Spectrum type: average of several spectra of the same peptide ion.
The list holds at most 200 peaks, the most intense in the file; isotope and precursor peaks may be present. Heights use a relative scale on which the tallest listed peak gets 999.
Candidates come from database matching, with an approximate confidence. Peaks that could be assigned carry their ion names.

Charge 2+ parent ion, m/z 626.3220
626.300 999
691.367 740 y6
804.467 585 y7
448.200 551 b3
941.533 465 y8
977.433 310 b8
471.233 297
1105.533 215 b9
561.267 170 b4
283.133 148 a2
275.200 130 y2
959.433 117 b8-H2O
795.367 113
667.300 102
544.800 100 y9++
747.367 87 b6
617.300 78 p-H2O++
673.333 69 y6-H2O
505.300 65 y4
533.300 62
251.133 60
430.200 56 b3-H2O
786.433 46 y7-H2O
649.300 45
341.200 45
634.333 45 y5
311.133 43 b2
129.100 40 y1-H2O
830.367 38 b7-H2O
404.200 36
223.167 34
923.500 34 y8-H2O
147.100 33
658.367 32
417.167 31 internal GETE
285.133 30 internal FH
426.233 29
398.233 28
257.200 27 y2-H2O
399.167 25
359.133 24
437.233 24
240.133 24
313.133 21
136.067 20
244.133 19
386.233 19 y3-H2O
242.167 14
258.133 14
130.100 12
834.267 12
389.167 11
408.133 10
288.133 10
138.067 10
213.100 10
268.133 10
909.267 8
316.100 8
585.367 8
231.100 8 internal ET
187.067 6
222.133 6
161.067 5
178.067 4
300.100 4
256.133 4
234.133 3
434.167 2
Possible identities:
- YFHIGETEKK - very strong, 99%
Elemental formula: C58H86N14O17
Calculated mass: 1250.6295 Da
Matched intensity: 65%
Cleavages seen: 8 of 9
Protein: Transmembrane emp24 domain-containing protein 9 (Tmed9, Q5I0E7)
Protein positions: 39-48
Order taken from the database: T7-E8

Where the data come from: Species: Rattus norvegicus. These are CID spectra.